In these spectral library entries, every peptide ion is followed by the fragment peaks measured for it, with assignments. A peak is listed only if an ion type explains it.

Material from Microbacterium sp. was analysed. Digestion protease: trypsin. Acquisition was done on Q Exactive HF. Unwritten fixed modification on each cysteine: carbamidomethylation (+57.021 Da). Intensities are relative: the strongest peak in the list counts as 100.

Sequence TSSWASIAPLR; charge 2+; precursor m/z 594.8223
86.097 / 24 = immonium L/I, 158.093 / 3 = y1-NH3, 159.092 / 65 = immonium W, 161.092 / 27 = a2, 171.076 / 20 = b2-H2O, 175.119 / 28 = y1, 183.149 / 4 = internal-PL-CO, 189.087 / 21 = b2,
211.143 / 3 = internal-PL, 246.123 / 21 = internal-SW-CO, 256.107 / 3 = internal-SW-H2O, 258.106 / 20 = b3-H2O, 274.119 / 23 = internal-SW, 276.118 / 6 = b3, 327.147 / 3 = internal-SWA-H2O, 345.156 / 6 = internal-SWA,
368.229 / 15 = y3-NH3, 385.255 / 23 = y3, 432.187 / 3 = internal-SSWA, 439.265 / 7 = y4-NH3, 444.188 / 4 = b4-H2O, 456.293 / 42 = y4, 515.224 / 3 = b5-H2O, 569.377 / 23 = y5,
656.408 / 89 = y6, 709.434 / 6 = y7-H2O, 727.446 / 100 = y7, 913.524 / 27 = y8, 1000.558 / 28 = y9
Confidence in the match: 0.99